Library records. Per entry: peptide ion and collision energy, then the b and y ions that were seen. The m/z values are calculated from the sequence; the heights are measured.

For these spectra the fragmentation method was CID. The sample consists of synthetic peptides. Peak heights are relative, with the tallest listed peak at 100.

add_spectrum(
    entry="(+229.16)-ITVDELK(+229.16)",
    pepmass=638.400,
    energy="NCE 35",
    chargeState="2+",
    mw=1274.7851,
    peaks=[(343.2543,39,"b1"),(376.2757,26,"y1"),(416.7525,2,"y5^2+"),(444.3019,22,"b2"),(489.3598,39,"y2"),(543.3704,17,"b3"),(618.4024,100,"y3"),(658.3973,96,"b4"),(733.4293,35,"y4"),(787.4399,31,"b5"),(832.4977,24,"y5"),(900.5240,17,"b6"),(933.5454,88,"y6")]
)

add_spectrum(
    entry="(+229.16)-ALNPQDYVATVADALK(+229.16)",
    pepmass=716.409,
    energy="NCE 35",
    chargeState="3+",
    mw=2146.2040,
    peaks=[(376.2757,100,"y1"),(489.3598,51,"y2"),(509.3107,2,"y8^2+"),(528.3343,6,"b3"),(560.3969,14,"y3"),(625.3871,4,"b4"),(640.3766,4,"y10^2+"),(675.4238,24,"y4"),(697.8901,20,"y11^2+"),(746.4610,45,"y5"),(761.9194,2,"y12^2+"),(845.5294,4,"y6"),(868.4726,4,"b6"),(1031.5359,4,"b7"),(1130.6044,6,"b8"),(1201.6415,4,"b9"),(1302.6891,2,"b10")]
)

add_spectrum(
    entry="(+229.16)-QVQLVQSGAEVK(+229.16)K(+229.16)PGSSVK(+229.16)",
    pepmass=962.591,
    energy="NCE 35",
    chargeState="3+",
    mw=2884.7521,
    peaks=[(358.2288,9,"b1"),(376.2757,12,"y1"),(457.2972,6,"b2"),(475.3441,4,"y2"),(562.3762,4,"y3"),(580.8738,1,"y7^2+"),(585.3558,16,"b3"),(649.4082,4,"y4"),(698.4398,21,"b4"),(706.4297,6,"y5"),(759.5027,15,"y8^2+"),(797.5082,18,"b5"),(803.4824,55,"y6"),(809.0370,30,"y9^2+"),(863.5168,18,"b12^2+"),(873.5582,9,"y10^2+"),(909.0768,100,"y11^2+"),(925.5668,40,"b6"),(937.5875,25,"y12^2+"),(981.1036,19,"y13^2+"),(1012.5989,9,"b7"),(1042.1458,36,"b13^2+"),(1045.1328,28,"y14^2+"),(1069.6204,3,"b8"),(1094.6670,24,"y15^2+"),(1119.1829,3,"b15^2+"),(1140.6575,6,"b9"),(1151.2091,21,"y16^2+"),(1160.7404,9,"y7"),(1162.6989,3,"b16^2+"),(1206.2148,6,"b17^2+"),(1215.2384,15,"y17^2+"),(1255.7491,10,"b18^2+"),(1264.7726,39,"y18^2+"),(1269.7001,10,"b10"),(1368.7684,6,"b11"),(1517.9982,3,"y8"),(1726.0264,4,"b12")]
)

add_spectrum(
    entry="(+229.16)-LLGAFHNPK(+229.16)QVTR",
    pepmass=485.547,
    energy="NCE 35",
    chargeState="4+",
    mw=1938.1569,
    peaks=[(175.1190,3,"y1"),(252.1505,6,"y4^2+"),(276.1666,2,"y2"),(319.8730,2,"y6^3+"),(343.2543,2,"b1"),(357.8873,1,"y7^3+"),(375.2350,2,"y3"),(403.5735,25,"y8^3+"),(430.7794,3,"y5^2+"),(434.7657,23,"b6^2+"),(452.5964,4,"y9^3+"),(456.3383,3,"b2"),(476.2754,2,"y10^3+"),(479.3058,68,"y6^2+"),(479.6308,65,"b9^3+"),(491.7872,13,"b7^2+"),(503.2936,4,"y4"),(513.3598,10,"b3"),(522.3170,2,"b10^3+"),(532.9772,1,"y12^3+"),(536.3273,100,"y7^2+"),(540.3136,2,"b8^2+"),(555.3398,5,"b11^3+"),(584.3969,32,"b4"),(589.0223,6,"b12^3+"),(604.8567,36,"y8^2+"),(678.3909,5,"y9^2+"),(731.4653,48,"b5"),(742.4202,2,"y11^2+"),(798.9622,1,"y12^2+"),(868.5242,1,"b6")]
)

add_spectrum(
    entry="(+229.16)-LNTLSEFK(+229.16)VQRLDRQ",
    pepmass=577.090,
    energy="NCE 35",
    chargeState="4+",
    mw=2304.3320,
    peaks=[(229.8014,10,"y5^3+"),(303.1775,22,"y2"),(343.2543,6,"b1"),(418.2045,4,"y3"),(424.5964,2,"y8^3+"),(457.2972,14,"b2"),(473.6192,82,"y9^3+"),(516.6334,8,"y10^3+"),(531.2885,12,"y4"),(545.6440,20,"y11^3+"),(558.3448,55,"b3"),(583.3387,4,"y12^3+"),(592.3575,8,"b11^3+"),(617.0213,8,"y13^3+"),(630.0522,4,"b12^3+"),(636.3909,8,"y8^2+"),(655.0356,31,"y14^3+"),(668.3945,100,"b13^3+"),(671.4290,16,"b4"),(687.3896,6,"y5"),(696.4186,22,"b8^2+"),(709.9251,10,"y9^2+"),(720.4282,4,"b14^3+"),(745.9528,8,"b9^2+"),(758.4610,8,"b5"),(774.4464,6,"y10^2+"),(809.9821,57,"b10^2+"),(817.9624,35,"y11^2+"),(874.5045,4,"y12^2+"),(887.5035,20,"b6"),(925.0283,10,"y13^2+"),(982.0497,8,"y14^2+")]
)

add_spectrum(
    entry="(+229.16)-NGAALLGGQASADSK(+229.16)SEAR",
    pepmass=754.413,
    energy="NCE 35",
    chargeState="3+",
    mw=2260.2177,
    peaks=[(231.6190,2,"y4^2+"),(246.1561,9,"y2"),(344.2131,4,"b1"),(401.2346,4,"b2"),(453.7639,69,"y6^2+"),(462.2307,5,"y4"),(472.2717,7,"b3"),(511.2774,6,"y7^2+"),(543.3088,12,"b4"),(546.7960,6,"y8^2+"),(590.3120,7,"y9^2+"),(625.8306,9,"y10^2+"),(656.3929,20,"b5"),(689.8598,4,"y11^2+"),(718.3705,100,"y12^2+"),(746.8813,10,"y13^2+"),(769.4769,14,"b6"),(803.4233,12,"y14^2+"),(819.4886,10,"y5"),(826.4984,8,"b7"),(859.9653,4,"y15^2+"),(883.5199,5,"b8"),(895.4839,12,"y16^2+"),(900.5045,6,"b15^2+"),(906.5206,6,"y6"),(931.0025,3,"y17^2+"),(944.0204,9,"b16^2+"),(959.5132,16,"y18^2+"),(1008.5417,45,"b17^2+"),(1011.5784,7,"b9"),(1021.5475,11,"y7"),(1044.0603,27,"b18^2+"),(1082.6156,3,"b10"),(1092.5847,3,"y8"),(1169.6476,2,"b11"),(1179.6167,4,"y9"),(1240.6847,1,"b12"),(1250.6538,3,"y10"),(1355.7117,20,"b13"),(1492.7554,2,"y13")]
)

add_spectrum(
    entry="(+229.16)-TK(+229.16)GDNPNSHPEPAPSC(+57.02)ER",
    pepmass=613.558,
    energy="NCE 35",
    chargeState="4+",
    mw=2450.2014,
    peaks=[(324.6421,6,"y5^2+"),(408.6871,19,"y7^2+"),(430.7657,33,"b4^2+"),(460.8702,17,"y12^3+"),(464.1922,9,"y3"),(470.5894,16,"b9^3+"),(487.7872,6,"b5^2+"),(502.9404,1,"b10^3+"),(521.7347,22,"y9^2+"),(531.2355,3,"y14^3+"),(536.3136,25,"b6^2+"),(545.9545,100,"b11^3+"),(551.2242,2,"y4"),(578.3055,7,"b12^3+"),(593.3350,13,"b7^2+"),(601.9845,12,"b13^3+"),(633.7802,1,"y11^2+"),(636.8511,33,"b8^2+"),(648.2770,19,"y5"),(690.8017,2,"y12^2+"),(705.3805,55,"b9^2+"),(707.6709,4,"y17^3+"),(716.6896,1,"b16^3+"),(719.3141,2,"y6"),(739.3281,1,"y13^2+"),(759.7039,6,"b17^3+"),(796.3495,10,"y14^2+"),(816.3669,74,"y7"),(818.4282,18,"b11^2+"),(860.5242,5,"b4"),(902.4731,2,"b13^2+"),(945.4095,2,"y8"),(974.5671,1,"b5"),(1042.4623,14,"y9"),(1272.6948,1,"b8")]
)